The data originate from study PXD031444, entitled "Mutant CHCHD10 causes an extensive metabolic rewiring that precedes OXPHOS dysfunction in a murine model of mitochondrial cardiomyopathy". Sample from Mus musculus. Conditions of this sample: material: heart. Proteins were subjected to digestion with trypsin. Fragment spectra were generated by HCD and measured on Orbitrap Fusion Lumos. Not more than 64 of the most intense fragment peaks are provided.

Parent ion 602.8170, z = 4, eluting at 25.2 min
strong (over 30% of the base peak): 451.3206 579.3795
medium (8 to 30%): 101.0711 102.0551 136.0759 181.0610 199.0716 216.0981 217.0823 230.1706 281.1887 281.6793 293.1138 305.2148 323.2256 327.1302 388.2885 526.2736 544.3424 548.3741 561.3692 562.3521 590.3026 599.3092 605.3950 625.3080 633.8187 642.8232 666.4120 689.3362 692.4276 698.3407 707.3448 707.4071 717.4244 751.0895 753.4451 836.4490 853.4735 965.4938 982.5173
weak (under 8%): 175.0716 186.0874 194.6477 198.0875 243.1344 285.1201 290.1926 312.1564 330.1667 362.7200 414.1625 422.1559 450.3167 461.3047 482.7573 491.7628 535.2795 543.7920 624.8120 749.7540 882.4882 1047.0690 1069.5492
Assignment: QK[+304.2071]YEESQSELESSQK[+304.2071]
Estimated probability: 99%
Modified residues: a TMTpro tag on K2 and a TMTpro tag on K15 | Elemental formula: C90[13C]14H168N22[15N]4O38 | Error: +1.0 ppm | Share of listed intensity explained: 74% | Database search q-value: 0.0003 | Measured neutral mass: 2407.239 Da
What each peak is: {"101.07": "a1+", "102.06": "imm E", "136.08": "imm Y", "175.07": "internal-SS", "198.09": "internal-SQ-H2O", "199.07": "internal-ES-H2O", "216.10": "internal-SQ", "217.08": "internal-ES", "243.13": "internal-EL", "281.19": "b2++", "281.68": "y2-NH3++", "290.19": "y2++", "293.11": "internal-YE", "305.21": "tag ion", "312.16": "internal-SEL-H2O", "330.17": "internal-SEL", "362.72": "b3++", "422.16": "internal-YEE", "451.32": "y1+", "482.76": "b5-H2O++", "491.76": "b5++", "526.27": "b6-H2O++", "535.28": "b6++", "544.34": "b2-NH3+", "561.37": "b2+", "562.35": "y2-NH3+", "579.38": "y2+", "590.30": "b7-H2O++", "599.31": "b7++", "633.82": "b8-H2O++", "642.82": "b8++", "666.41": "y3+", "698.34": "b9-H2O++", "707.34": "b9++", "707.41": "b3-NH3+", "753.45": "y4+", "836.45": "b4-NH3+", "853.47": "b4+", "882.49": "y5+", "965.49": "b5-NH3+", "982.52": "b5+", "1069.55": "b6+"}